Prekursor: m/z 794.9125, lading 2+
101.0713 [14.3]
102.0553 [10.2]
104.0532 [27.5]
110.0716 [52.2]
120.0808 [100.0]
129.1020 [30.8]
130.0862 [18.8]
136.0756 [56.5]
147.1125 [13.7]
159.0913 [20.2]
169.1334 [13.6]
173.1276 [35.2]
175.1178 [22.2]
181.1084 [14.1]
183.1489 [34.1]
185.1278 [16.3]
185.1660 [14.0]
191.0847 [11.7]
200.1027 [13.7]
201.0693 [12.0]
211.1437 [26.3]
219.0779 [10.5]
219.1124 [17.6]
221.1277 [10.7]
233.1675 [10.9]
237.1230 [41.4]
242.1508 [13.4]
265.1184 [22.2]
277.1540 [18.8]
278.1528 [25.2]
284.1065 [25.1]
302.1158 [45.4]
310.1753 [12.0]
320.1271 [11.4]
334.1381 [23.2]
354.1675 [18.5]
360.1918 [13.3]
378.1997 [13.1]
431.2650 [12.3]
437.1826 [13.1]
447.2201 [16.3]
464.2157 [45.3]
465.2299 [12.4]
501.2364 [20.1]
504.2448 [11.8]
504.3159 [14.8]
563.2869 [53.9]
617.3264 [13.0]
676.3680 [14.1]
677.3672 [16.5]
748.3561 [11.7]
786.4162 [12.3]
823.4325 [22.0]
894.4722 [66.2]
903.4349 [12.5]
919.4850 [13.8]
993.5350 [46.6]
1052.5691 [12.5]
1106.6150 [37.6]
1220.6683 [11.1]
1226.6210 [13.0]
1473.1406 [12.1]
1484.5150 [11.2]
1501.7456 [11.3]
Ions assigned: 147.1125 y1; 278.1528 y2; 464.2157 y4; 563.2869 y5; 676.3680 y6; 823.4325 y7; 894.4722 y8; 993.5350 y9; 1106.6150 y10; 219.0779 b2; 320.1271 b3; 129.1020 y1-18; 130.0862 y1-17; 677.3672 y12-17^2; 201.0693 b2-18; 302.1158 b3-18; 748.3561 b7-18; 191.0847 a2; 219.1124 int. AF; 237.1230 int. TY-28; 265.1184 int. TY; 277.1540 int. YL; 360.1918 int. TYL-18; 378.1997 int. TYL; 431.2650 int. LVAF; 465.2299 int. STYL; 102.0553 imm E; 104.0532 imm M; 120.0808 imm F; 136.0756 imm Y
Possible peptides:
#1 MSTYLVAFIVGEMK - 0.99
Modifications: none | Molecular formula: C73H117N15O20S2 | Precursor mass error: +4.0 ppm | Backbone bonds with an ion: 11 of 13 | Organism: Homo sapiens | Neutral mass: 1587.810 Da

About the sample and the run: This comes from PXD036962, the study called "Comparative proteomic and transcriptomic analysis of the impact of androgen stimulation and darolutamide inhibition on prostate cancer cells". The biological source of the sample is Homo sapiens. Recorded for this sample: strain: VCaP; material: prostate cancer cell line. enzyme=trypsin. The instrument in this experiment was Q Exactive Plus; ions were fragmented by HCD.